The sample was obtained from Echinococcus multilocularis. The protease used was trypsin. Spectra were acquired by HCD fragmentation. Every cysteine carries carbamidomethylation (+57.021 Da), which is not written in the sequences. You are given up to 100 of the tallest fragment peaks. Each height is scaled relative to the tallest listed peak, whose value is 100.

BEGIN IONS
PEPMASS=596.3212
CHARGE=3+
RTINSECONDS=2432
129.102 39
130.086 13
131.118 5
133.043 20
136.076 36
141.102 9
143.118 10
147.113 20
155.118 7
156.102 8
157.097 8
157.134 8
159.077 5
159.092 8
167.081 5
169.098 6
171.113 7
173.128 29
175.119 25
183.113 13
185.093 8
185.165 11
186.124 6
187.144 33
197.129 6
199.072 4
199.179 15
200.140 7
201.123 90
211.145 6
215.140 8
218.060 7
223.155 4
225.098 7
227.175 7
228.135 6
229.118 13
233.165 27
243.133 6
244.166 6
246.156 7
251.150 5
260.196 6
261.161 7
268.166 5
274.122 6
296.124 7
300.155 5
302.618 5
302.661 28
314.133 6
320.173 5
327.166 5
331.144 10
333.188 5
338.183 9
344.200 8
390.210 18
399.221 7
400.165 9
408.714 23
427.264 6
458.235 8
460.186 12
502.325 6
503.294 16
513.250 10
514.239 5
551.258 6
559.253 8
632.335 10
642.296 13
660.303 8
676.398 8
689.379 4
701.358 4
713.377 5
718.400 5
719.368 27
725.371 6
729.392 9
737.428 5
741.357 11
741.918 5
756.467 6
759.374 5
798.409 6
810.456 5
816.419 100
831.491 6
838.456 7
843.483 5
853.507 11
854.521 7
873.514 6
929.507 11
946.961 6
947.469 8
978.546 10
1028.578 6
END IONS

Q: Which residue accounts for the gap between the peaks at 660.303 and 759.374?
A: A residue mass of 99.068, that of valine (V), matches the observed gap of 99.071.

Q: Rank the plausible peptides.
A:
1. SICGLEVVLPSEIGGTR: 90%

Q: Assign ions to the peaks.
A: 133.043: immonium C(cam) | 173.128: a2 | 175.119: y1 | 183.113: b2-H2O | 201.123: b2 | 228.135: internal-IGG | 296.124: internal-PSE-H2O | 300.155: internal-GLE | 314.133: internal-PSE | 331.144: internal-ICG | 333.188: y3 | 390.210: y4 | 399.221: internal-GLEV | 400.165: b4-H2O | 408.714: y8^2+ | 460.186: internal-CGLE | 503.294: y5 | 513.250: b5-H2O | 632.335: y6 | 642.296: b6-H2O | 660.303: b6 | 701.358: y7-H2O | 719.368: y7 | 741.357: b7-H2O | 759.374: b7 | 798.409: y8-H2O | 816.419: y8 | 929.507: y9 | 1028.578: y10

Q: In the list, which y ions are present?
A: y1, y3, y4, y5, y6, y7, y8, y9 and y10.

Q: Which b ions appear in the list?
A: b2, b6 and b7.

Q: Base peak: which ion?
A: m/z 816.419 corresponds to y8, i.e. the last 8 residues (PSEIGGTR), charge 1+.

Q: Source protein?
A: Ankyrin: unc (EmuJ_001107000, A0A068YJ55), residues 1487 to 1503.